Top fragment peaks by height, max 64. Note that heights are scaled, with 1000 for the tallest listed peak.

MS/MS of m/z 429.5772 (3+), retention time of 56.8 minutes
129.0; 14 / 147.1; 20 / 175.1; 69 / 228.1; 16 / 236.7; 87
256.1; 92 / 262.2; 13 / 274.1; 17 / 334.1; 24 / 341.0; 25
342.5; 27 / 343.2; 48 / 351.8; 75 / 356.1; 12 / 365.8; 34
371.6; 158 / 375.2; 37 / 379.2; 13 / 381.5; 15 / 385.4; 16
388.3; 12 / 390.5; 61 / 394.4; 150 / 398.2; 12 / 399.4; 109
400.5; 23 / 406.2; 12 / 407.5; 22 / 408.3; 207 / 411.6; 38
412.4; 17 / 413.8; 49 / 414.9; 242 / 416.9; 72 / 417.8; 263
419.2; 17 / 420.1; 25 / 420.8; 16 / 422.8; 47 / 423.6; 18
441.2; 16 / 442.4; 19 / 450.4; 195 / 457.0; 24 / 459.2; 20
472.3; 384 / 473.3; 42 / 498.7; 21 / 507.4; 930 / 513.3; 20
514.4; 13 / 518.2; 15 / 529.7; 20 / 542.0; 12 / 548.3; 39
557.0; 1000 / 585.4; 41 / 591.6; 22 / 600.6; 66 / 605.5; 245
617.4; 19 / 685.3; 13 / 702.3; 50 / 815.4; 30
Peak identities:
ion	m/z
y10^2+ or b11^2+	557.0
y9^2+	507.4
y4	472.3
y7^2+	414.9
b8^2+	408.3
y8^2+	450.4
y10^3+ or y6^2+	371.6
b8-H2O^2+	399.4
b3-H2O	256.1
y4^2+	236.7
b7^2+	351.8
y11^2+	600.6
b7	702.3
y4 iso1	473.3
y5	585.4
y3	375.2
b8	815.4
b9^2+	457.0
a2	147.1
Call: SSVNASRLPLSR (confidence 99%)
Modified residues: none; Chemical formula: C53H95N19O18; Calculated monoisotopic mass: 1285.7102 Da; Explained intensity: 69%; Bonds covered: 7 of 11

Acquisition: The sample derives from Lathyrus oleraceus. Conditions of this sample: strain: k-3358 (low responsive); material: root; treatment: non-inoculated control; time: 4 weeks growth; medium: non-sterile soil. Proteins were digested with trypsin. Fragmentation: CID; instrument: LTQ Orbitrap. The fragment scans are low resolution (about ±0.5 m/z).